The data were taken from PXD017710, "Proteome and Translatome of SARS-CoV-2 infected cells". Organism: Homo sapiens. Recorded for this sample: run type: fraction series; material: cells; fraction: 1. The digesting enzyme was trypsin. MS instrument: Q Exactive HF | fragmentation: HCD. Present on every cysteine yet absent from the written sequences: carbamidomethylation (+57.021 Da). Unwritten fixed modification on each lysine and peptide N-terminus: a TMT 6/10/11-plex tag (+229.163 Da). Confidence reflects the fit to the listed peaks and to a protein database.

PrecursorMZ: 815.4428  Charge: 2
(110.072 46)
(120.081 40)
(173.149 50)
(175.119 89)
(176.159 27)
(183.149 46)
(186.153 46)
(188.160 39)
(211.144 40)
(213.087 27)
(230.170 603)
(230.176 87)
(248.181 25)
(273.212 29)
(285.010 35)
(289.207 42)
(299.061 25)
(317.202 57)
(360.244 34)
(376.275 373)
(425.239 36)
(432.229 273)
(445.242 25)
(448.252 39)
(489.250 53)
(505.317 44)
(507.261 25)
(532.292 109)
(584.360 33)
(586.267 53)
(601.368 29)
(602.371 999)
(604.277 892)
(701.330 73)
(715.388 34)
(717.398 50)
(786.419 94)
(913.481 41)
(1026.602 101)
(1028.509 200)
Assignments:
m/z 376.275: y1
m/z 505.317: y2
m/z 602.371: y3
m/z 717.398: y4
m/z 1026.602: y7
m/z 317.202: b1
m/z 432.229: b2
m/z 489.250: b3
m/z 604.277: b4
m/z 701.330: b5
m/z 913.481: b7
m/z 1028.509: b8
m/z 584.360: y3-18
m/z 586.267: b4-18
m/z 289.207: a1
m/z 183.149: int(PI-28)
m/z 211.144: int(PI)
m/z 213.087: int(DP)
m/z 425.239: int(DPIV)
m/z 230.170: whole tag
Candidate: SDGDPIVDPEK
Confidence: confident
Other candidates: nothing close
Chemical formula: C65[13C]8H118N14[15N]2O25
Monoisotopic mass: 1628.8663 Da
Precursor mass error: +2.9 ppm
Share of listed intensity explained: 81%
Backbone bonds with an ion: 9 of 10
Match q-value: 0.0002
Measured neutral mass: 1628.871 Da
Order taken from the database: I6-V7